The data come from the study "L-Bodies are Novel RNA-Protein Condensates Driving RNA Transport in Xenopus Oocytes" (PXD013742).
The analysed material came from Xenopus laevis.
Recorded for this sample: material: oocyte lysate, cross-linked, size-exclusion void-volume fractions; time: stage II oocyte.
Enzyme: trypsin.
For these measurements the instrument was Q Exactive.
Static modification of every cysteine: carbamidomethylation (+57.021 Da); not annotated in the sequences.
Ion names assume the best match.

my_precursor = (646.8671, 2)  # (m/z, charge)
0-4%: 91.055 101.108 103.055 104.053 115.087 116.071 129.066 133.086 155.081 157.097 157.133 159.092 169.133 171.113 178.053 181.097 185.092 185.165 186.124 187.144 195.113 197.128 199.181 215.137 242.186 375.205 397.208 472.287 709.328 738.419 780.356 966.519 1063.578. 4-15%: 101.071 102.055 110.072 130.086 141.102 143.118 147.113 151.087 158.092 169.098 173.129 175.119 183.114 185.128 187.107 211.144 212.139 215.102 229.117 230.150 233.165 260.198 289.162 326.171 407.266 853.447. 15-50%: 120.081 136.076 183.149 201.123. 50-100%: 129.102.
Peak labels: 101.11 is a(1), 104.05 is M immonium, 120.08 is F immonium, 129.10 is y(1)-18, 130.09 is y(1)-17, 147.11 is y(1), 212.14 is b(2)-18, 230.15 is b(2), 242.19 is y(2)-18, 260.20 is y(2), 326.17 is internal-PLD, 407.27 is y(3), 738.42 is y(6), 853.45 is y(7), 966.52 is y(8), 1063.58 is y(9)
Peptide: KTPLDMSLFLK, 99%
Modified residues: none; Calculated mass: 1291.7210 Da; Matched intensity: 46%; Neutral mass: 1291.720 Da; Order not fixed by the main ion series: K1-T2, M6-L8